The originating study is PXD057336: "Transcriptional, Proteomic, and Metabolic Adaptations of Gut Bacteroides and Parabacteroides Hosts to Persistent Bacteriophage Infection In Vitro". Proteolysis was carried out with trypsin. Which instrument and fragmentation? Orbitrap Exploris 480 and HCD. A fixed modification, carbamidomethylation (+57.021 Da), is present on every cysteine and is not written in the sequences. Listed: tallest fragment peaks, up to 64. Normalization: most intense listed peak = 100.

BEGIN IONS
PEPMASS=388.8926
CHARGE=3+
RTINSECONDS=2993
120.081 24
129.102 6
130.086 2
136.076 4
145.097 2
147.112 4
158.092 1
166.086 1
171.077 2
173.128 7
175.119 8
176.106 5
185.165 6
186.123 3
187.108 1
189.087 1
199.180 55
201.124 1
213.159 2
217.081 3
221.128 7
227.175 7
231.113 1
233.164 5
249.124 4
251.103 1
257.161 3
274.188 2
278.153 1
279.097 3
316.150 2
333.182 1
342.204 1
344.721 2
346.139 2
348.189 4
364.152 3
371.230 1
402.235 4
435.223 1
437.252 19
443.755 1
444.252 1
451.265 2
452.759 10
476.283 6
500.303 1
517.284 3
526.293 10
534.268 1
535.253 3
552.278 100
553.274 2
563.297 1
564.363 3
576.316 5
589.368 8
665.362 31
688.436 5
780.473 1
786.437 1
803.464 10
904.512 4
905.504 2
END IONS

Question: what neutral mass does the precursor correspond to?
Neutral mass: 1163.656 Da; formula: (m/z − 1.00728) × 3.

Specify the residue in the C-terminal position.
Lysine (K).

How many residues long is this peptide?
A total of 10 residues.

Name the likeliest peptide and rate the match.
IFTDVIKNSK (prob. 99%)

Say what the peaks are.
147.112 [y1], 348.189 [y3], 476.283 [y4], 589.368 [y5], 688.436 [y6], 344.721 [y6++], 803.464 [y7], 402.235 [y7++], 904.512 [y8], 452.759 [y8++], 526.293 [y9++], 129.102 [y1-H2O], 130.086 [y1-NH3], 166.086 [y3-NH3++], 786.437 [y7-NH3], 443.755 [y8-H2O++], 517.284 [y9-H2O++], 233.164 [a2], 316.150 [internal TDV], 346.139 [internal FTD-H2O], 364.152 [internal FTD], 120.081 [imm(F)], 444.252 [y8-H2O++ 13C]